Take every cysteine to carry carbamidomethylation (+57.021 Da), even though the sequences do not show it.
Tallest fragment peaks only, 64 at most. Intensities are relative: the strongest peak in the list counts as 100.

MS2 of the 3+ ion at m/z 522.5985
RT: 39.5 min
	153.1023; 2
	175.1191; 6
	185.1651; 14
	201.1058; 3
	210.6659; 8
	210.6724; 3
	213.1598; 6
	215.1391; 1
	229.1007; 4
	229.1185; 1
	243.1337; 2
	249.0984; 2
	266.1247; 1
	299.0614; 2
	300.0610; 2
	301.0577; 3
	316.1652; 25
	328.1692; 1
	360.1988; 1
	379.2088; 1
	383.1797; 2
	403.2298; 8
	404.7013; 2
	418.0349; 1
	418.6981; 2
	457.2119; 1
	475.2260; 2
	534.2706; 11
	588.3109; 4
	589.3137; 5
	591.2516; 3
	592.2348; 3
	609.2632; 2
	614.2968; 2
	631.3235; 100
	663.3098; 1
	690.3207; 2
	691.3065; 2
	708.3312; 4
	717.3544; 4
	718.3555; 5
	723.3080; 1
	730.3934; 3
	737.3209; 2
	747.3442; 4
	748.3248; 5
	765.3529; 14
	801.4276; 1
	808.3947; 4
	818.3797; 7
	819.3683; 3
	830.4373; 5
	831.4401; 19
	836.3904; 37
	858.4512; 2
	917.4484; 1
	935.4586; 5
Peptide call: QHLDDVGAVPMVER
ID confidence: 0.99
Error: +4.4 ppm
Matched intensity: 74%
Bond coverage: 10 of 13
Source protein: KAT8 regulatory NSL complex subunit 1 (KANSL1, Q7Z3B3)
Order not shown by the fragments: Q1-H2, V12-E13
What each peak is: 175.12 y1 | 201.11 int PM-CO | 229.10 int PM | 229.12 int LD | 249.10 b2-NH3 | 266.12 b2 | 316.17 y5 2+ | 328.17 int VPM | 379.21 b3 | 383.18 b7 2+ | 403.23 y3 | 418.70 b8 2+ | 457.21 int PMVE | 534.27 y4 | 591.25 b5-H2O | 592.23 b5-NH3 | 609.26 b5 | 614.30 y5-NH3 | 631.32 y5 | 690.32 b6-H2O | 691.31 b6-NH3 | 708.33 b6 | 730.39 y6 | 747.34 b7-H2O | 748.32 b7-NH3 | 765.35 b7 | 801.43 y7 | 808.39 a8 | 818.38 b8-H2O | 819.37 b8-NH3 | 836.39 b8 | 858.45 y8 | 917.45 b9-H2O | 935.46 b9

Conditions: This sample is of Homo sapiens origin. Conditions of this sample: strain: U2OS; material: cells; extract: SUMO-modified peptides enriched; method: Q Exactive HF, fractionated; fraction: fraction 2. Peptides were generated by digestion with trypsin. Peptide fragmentation: HCD.